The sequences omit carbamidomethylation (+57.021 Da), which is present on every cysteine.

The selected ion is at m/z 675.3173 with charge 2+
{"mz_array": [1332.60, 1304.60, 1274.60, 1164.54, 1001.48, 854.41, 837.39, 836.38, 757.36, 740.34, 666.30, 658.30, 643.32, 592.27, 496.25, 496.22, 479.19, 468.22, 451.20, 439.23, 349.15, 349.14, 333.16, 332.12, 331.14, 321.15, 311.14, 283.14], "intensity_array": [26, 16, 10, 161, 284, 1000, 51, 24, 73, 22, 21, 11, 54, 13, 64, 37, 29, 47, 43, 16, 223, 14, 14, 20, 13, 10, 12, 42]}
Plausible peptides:
#1 GQYFPNFGTYR [high]
Modifications: none | Chemical formula: C64H84N16O17 | Error: +0.0 ppm | Explained intensity: 91% | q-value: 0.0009 | Residues whose order the peaks leave open: G1-Q2, T9-R11
Interpreted peaks:
- int. YF, 311.14
- a3, 321.15
- b3-H2O, 331.14
- b3-NH3, 332.12
- b3, 349.15
- y3, 439.23
- a4, 468.22
- b4-NH3, 479.19
- b4, 496.22
- y4, 496.25
- y5, 643.32
- precursor-H2O++, 666.30
- y6-NH3, 740.34
- y6, 757.36
- y7-NH3, 837.39
- y7, 854.41
- y8, 1001.48
- y9, 1164.54
- y10-H2O, 1274.60

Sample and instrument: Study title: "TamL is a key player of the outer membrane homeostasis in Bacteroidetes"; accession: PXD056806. The sample was obtained from Flavobacterium johnsoniae. Sample details: medium: CYE medium. Peptides were produced with trypsin as the protease. MS instrument: timsTOF Pro.